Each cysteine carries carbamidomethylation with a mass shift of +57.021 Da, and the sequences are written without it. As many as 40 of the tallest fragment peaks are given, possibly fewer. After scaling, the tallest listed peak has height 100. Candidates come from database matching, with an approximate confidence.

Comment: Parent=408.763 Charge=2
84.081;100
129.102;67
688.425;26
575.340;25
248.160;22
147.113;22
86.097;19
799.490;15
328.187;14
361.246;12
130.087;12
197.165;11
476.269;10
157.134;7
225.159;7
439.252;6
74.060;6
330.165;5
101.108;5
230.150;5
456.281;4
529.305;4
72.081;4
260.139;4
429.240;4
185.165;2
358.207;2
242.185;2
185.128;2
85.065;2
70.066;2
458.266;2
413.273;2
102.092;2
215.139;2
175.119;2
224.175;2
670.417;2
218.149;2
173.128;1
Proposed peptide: KLVDITK, 99%
Mods: none
Elemental formula: C37H69N9O11
Matched intensity: 86%
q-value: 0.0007
Order taken from the database: none
Fragment ions:
72.081 → imm. V
74.060 → imm. T
84.081 → imm. K-NH3
86.097 → imm. L/I
101.108 → a1
129.102 → y1-H2O
130.087 → y1-NH3
147.113 → y1
215.139 → IT internal
224.175 → b2-H2O
225.159 → b2-NH3
230.150 → y2-H2O
242.185 → b2
248.160 → y2
328.187 → LVD internal
330.165 → DIT internal
361.246 → y3
439.252 → b4-NH3
456.281 → b4
458.266 → y4-H2O
476.269 → y4
575.340 → y5
670.417 → b6
688.425 → y6

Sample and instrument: Origin (species): Verticillium dahliae JR2. Experimental condition: strain: JR2; material: mycelium; medium: simulated xylem medium; time: 2 days; extract: GFP pull-down eluate. The peptides result from digestion with trypsin. The mass spectrometer used for acquisition was Q Exactive HF. Where isotope peaks gave a fragment's charge, it was converted to its singly charged m/z.